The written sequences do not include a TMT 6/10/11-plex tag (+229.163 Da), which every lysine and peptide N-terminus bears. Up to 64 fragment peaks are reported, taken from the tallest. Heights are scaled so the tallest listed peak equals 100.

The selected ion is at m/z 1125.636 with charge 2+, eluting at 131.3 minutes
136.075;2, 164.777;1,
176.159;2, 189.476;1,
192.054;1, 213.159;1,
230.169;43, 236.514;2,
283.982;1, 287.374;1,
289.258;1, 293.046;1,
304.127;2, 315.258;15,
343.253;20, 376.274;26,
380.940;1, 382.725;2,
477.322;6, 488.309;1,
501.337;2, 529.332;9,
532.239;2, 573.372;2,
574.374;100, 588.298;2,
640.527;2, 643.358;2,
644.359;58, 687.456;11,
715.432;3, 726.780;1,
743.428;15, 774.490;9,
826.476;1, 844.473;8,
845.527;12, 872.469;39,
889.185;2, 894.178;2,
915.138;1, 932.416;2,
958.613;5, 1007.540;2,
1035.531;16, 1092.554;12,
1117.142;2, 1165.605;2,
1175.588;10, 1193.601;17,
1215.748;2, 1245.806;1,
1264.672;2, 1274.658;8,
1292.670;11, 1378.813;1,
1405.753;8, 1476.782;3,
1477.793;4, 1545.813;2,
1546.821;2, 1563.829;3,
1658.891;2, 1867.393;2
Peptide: IWDVEYGTVIASIPTK
ID confidence: near certain
Modifications: only the fixed ones | Molecular formula: C100[13C]8H170N20[15N]2O29 | Calculated mass: 2249.2713 Da | Share of listed intensity explained: 92% | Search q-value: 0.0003 | From protein: Eukaryotic translation initiation factor 3 subunit I (eIF3i, O02195) | Observed mass: 2249.257 Da | Order not fixed by the main ion series: none
Annotation: 136.075 immonium Y, 213.159 int. VI, 230.169 tag ion, 315.258 a1, 343.253 b1, 376.274 y1, 477.322 y2, 501.337 a2, 529.332 b2, 574.374 y3, 644.359 b3, 687.456 y4, 715.432 a4, 743.428 b4, 774.490 y5, 844.473 a5, 845.527 y6, 872.469 b5, 958.613 y7, 1007.540 a6, 1035.531 b6, 1092.554 b7, 1165.605 a8, 1175.588 b8-H2O, 1193.601 b8, 1215.748 y10, 1264.672 a9, 1274.658 b9-H2O, 1292.670 b9, 1378.813 y11, 1405.753 b10, 1476.782 b11, 1477.793 b11 isotope, 1545.813 b12-H2O, 1546.821 b12-H2O isotope, 1563.829 b12, 1658.891 b13-H2O

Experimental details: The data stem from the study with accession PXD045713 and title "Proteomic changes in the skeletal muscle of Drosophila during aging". Sample species: Drosophila melanogaster. Recorded for this sample: run type: fraction series; strain: w1118; material: thorax (skeletal muscle), male; mixed conditions: age 1 week and 8 weeks; fraction: 4. Proteins were digested with trypsin. Acquisition: HCD on Orbitrap Fusion.